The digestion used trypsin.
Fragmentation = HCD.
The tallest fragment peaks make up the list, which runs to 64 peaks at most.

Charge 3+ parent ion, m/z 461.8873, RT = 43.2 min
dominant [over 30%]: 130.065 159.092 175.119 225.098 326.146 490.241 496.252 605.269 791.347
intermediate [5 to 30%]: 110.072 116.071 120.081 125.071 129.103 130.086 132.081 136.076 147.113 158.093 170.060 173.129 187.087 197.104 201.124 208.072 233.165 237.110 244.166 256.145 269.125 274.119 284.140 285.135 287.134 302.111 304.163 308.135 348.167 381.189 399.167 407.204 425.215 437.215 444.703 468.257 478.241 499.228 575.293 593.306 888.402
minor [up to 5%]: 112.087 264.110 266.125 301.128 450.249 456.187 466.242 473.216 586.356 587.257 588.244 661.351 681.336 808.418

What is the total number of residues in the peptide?
11 residues in total.

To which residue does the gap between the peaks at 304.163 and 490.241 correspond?
The interval measures 186.078 and matches tryptophan (W), residue mass 186.079.

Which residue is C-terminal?
Arginine [R].

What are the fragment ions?
175.12 y1 +R | 304.16 y2 +E | 490.24 y3 +W | 605.27 y4 +D | 791.35 y5 +W | 888.40 y6 +P | 444.70 y6²⁺ | 225.10 b2 +SH | 326.15 b3 +T | 425.22 b4 +V | 496.25 b5 +A | 593.31 b6 +P | 158.09 y1-NH3 | 287.13 y2-NH3 | 473.22 y3-NH3 | 237.11 y3-NH3²⁺ | 587.26 y4-H2O | 588.24 y4-NH3 | 308.14 b3-H2O | 407.20 b4-H2O | 478.24 b5-H2O | 575.29 b6-H2O | 381.19 b7-H2O²⁺ | 197.10 a2 | 468.26 a5 | 173.13 internal TV-CO | 201.12 internal TV | 256.15 internal PW-CO | 274.12 internal WD-CO | 284.14 internal PW | 302.11 internal WD | 399.17 internal PWD | 110.07 Imm-H | 112.09 Imm-R-NH3 | 159.09 Imm-W

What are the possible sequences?
SHTVAPWDWER
Confidence: very high, 99%